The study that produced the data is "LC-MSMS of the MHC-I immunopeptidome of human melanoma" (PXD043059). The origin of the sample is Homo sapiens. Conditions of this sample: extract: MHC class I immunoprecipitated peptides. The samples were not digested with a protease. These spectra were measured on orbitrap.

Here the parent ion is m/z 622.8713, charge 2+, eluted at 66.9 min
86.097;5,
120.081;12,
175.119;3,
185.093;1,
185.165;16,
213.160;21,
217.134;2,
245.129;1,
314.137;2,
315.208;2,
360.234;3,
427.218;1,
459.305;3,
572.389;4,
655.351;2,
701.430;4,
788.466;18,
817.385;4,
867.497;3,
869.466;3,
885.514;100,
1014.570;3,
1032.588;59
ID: LVFPSEIVGKR
Est. probability: 0.99
Other contenders: none in contention
Chemical formula: C58H97N15O15
Explained intensity: 97%
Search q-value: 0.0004
Source protein: Small ribosomal subunit protein eS7 (RPS7, P62081)
Position in protein: 133-143
Taxon: Homo sapiens
Order taken from the database: L1-V2, G9-K10
What each peak is:
86.097;5 <imm(L/I)>,
120.081;12 <imm(F)>,
175.119;3 <y1>,
185.093;1 <int PS>,
185.165;16 <a2>,
213.160;21 <b2>,
217.134;2 <int FP-CO>,
245.129;1 <int FP>,
314.137;2 <int PSE>,
315.208;2 <n/a>,
360.234;3 <b3>,
427.218;1 <int PSEI>,
459.305;3 <y4>,
572.389;4 <y5>,
655.351;2 <b6-H2O>,
701.430;4 <y6>,
788.466;18 <y7>,
817.385;4 <n/a>,
867.497;3 <b8-H2O>,
869.466;3 <n/a>,
885.514;100 <b8>,
1014.570;3 <y9-H2O>,
1032.588;59 <y9>